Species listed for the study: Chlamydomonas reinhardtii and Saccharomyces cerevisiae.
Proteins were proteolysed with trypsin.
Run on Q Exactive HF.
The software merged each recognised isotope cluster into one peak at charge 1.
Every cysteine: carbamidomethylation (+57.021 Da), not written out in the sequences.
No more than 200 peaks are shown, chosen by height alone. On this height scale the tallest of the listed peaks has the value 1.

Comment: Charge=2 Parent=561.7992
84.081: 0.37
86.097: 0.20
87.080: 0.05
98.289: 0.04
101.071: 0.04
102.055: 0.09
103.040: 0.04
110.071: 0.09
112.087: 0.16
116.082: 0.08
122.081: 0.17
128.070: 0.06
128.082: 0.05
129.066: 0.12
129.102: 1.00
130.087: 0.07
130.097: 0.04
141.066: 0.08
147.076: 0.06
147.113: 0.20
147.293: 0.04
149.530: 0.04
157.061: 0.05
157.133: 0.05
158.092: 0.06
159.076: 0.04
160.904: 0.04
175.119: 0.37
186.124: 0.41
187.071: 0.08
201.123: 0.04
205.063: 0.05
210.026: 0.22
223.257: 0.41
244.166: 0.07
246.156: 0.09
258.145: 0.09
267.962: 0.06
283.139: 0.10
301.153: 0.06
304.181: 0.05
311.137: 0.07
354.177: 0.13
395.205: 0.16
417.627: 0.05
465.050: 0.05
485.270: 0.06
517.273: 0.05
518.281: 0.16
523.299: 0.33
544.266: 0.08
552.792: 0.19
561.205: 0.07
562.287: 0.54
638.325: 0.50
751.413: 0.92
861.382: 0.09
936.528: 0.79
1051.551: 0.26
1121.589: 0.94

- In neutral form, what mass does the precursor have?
  1121.584 Da, where the mass equals 2 times (m/z − 1.00728).

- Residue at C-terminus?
  Arginine (R).

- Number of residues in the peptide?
  A total of 10 residues.

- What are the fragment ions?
  751.413 y6, 936.528 y8, 638.325 y5, 186.124 internal GK, 175.119 y1, 84.081 imm(K-NH3), 523.299 y4, 1051.551 y9, 86.097 imm(L/I), 552.792 p-H2O^2, 112.087 imm(R-NH3), 395.205 y3, 354.177 b4-H2O, 187.071 b2, 485.270 b5, 301.153 internal DGK, 158.092 y1-NH3, 517.273 y9-H2O^2, 159.076 a2

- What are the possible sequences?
  ADGKLDKYGR
Estimated confidence: 0.99
Close rivals: n/a

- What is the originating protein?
  H/ACA ribonucleoprotein complex subunit CBF5 (CBF5, P33322, Saccharomyces cerevisiae), residues 364 to 373.

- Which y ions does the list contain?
  y1, y3, y4, y5, y6, y8 and y9.

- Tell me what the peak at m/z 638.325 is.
  The annotation at m/z 638.325 is y5, which stands for the last 5 residues (DKYGR), charge 1+.

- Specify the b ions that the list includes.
  b2 and b5.